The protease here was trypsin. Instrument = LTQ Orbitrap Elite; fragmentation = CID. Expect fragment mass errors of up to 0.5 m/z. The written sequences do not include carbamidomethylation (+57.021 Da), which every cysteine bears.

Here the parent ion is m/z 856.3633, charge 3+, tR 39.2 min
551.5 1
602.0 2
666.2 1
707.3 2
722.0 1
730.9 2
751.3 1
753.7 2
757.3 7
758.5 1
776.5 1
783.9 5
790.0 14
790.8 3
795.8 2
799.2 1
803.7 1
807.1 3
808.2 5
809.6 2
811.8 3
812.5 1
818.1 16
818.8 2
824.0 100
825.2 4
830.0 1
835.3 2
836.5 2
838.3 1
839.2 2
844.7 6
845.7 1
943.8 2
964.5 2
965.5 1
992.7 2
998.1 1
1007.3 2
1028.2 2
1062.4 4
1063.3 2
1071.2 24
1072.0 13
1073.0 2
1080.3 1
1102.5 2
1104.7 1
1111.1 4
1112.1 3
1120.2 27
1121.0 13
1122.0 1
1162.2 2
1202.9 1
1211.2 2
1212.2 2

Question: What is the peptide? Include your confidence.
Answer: AEKPSALNS(ph)EEETHEQSTEQDK (good); alternatively AEKPS(ph)ALNSEEETHEQSTEQDK (speculative)
The peaks do not settle the modification site.

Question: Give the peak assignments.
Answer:
707.3 → y6
964.5 → y8
602.0 → y10²⁺
992.7 → y16²⁺
1028.2 → y17²⁺
1120.2 → y19²⁺
790.0 → y20³⁺
1111.1 → y19-H2O²⁺
818.1 → b15-H3PO4²⁺
1162.2 → b21-H3PO4²⁺
1071.2 → y19-H3PO4²⁺ or y18²⁺
824.0 → parent-H3PO4³⁺
965.5 → y8 M+1

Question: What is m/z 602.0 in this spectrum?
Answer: The ion observed at m/z 602.0 is y10²⁺. It represents the last 10 residues (THEQSTEQDK), charge 2+.

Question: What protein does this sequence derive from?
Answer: SPARC-like protein 1 (Sparcl1, P70663), residues 62 to 83.